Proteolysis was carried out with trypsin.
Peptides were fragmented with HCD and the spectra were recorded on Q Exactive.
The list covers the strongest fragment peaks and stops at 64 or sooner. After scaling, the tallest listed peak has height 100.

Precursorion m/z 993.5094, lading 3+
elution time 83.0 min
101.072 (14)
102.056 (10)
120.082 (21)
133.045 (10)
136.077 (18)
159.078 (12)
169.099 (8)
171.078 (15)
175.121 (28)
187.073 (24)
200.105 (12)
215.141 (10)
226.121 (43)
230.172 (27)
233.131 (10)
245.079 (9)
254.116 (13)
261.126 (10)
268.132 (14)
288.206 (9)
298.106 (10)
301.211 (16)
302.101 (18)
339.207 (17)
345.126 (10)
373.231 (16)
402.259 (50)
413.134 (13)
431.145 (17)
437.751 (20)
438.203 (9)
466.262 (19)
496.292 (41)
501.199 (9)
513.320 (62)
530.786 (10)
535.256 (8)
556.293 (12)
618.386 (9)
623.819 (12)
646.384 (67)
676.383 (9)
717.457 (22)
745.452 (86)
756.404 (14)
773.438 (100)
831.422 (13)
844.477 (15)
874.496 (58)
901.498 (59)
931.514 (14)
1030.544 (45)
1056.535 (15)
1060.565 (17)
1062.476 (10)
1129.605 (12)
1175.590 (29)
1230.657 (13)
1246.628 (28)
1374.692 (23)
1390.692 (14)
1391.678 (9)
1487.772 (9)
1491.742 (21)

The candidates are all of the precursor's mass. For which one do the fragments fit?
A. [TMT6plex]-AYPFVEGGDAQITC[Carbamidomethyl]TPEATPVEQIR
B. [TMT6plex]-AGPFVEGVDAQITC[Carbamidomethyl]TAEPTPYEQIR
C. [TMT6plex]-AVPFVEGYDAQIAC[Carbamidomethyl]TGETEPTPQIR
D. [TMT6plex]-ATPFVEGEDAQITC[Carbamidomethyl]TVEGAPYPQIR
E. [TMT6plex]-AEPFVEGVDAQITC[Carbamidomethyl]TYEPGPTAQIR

Answer: D

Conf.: 99%
Peak labels: 101.07 (immonium Q), 102.06 (immonium E), 120.08 (immonium F), 133.05 (immonium C(cam)), 136.08 (immonium Y), 159.08 (internal EG-CO), 169.10 (internal AP), 175.12 (y1), 187.07 (internal EG), 200.11 (internal AQ), 215.14 (internal IT), 226.12 (internal PQ), 230.17 (intact tag), 233.13 (internal PY-CO), 245.08 (internal ED), 261.13 (internal PY), 288.21 (y2), 301.21 (b1), 302.10 (internal GED), 339.21 (internal PQI), 402.26 (b2), 431.15 (internal EGED), 496.29 (y4-NH3), 513.32 (y4), 618.39 (a4), 646.38 (b4), 676.38 (y5), 717.46 (a5), 745.45 (b5), 773.44 (y6), 844.48 (y7), 874.50 (b6), 901.50 (y8), 931.51 (b7), 1030.54 (y9), 1060.57 (b8), 1129.61 (y10), 1175.59 (b9), 1230.66 (y11), 1246.63 (b10), 1374.69 (b11), 1390.69 (y12), 1487.77 (b12), 1491.74 (y13)